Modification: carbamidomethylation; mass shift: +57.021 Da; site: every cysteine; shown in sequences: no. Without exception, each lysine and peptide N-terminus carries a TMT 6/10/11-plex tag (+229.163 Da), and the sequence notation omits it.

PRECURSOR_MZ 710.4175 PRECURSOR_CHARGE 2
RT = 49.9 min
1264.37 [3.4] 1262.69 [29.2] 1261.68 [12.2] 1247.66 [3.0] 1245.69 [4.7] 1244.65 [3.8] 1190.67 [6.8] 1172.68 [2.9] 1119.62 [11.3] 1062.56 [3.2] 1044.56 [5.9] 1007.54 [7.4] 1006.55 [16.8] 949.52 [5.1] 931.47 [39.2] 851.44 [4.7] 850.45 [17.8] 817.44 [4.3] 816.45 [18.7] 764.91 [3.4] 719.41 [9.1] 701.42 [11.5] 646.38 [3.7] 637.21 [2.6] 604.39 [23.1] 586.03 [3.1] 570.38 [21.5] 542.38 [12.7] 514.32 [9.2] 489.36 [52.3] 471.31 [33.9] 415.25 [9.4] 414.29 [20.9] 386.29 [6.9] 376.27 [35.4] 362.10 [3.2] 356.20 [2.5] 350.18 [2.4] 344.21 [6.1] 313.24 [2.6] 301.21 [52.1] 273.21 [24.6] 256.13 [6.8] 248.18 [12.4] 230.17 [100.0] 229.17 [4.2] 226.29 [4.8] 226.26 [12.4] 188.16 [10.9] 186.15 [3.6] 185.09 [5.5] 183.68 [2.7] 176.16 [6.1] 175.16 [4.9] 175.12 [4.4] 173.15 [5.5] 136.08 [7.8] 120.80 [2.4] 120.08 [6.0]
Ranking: {"ALGVMDDLK": "almost certain, 99%"}
Modified residues: only the fixed ones | Chemical formula: C57[13C]8H112N12[15N]2O18S | Calculated mass: 1418.8209 Da | Bonds covered: 8 of 8 | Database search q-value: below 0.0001 | Species: Homo sapiens | Order not fixed by the main ion series: none
Marked peaks:
- y1 +K, 376.27
- y2 +L, 489.36
- y3 +D, 604.39
- y4 +D, 719.41
- y5 +M, 850.45
- y6 +V, 949.52
- y7 +G, 1006.55
- y8 +L, 1119.62
- b1 +A, 301.21
- b2 +L, 414.29
- b3 +G, 471.31
- b4 +V, 570.38
- b5 +M, 701.42
- b6 +D, 816.45
- b7 +D, 931.47
- b8 +L, 1044.56
- a1, 273.21
- a2, 386.29
- a4, 542.38
- int(MDD), 362.10
- cleaved tag, 230.17

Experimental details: The sample was prepared from Homo sapiens. The sample: strain: SaOS-2; material: osteosarcoma cells; tmt mix: MST4 overexpression and empty vector control, three replicates each. Digestion: trypsin. Fragmentation by HCD; spectra measured on Orbitrap Fusion.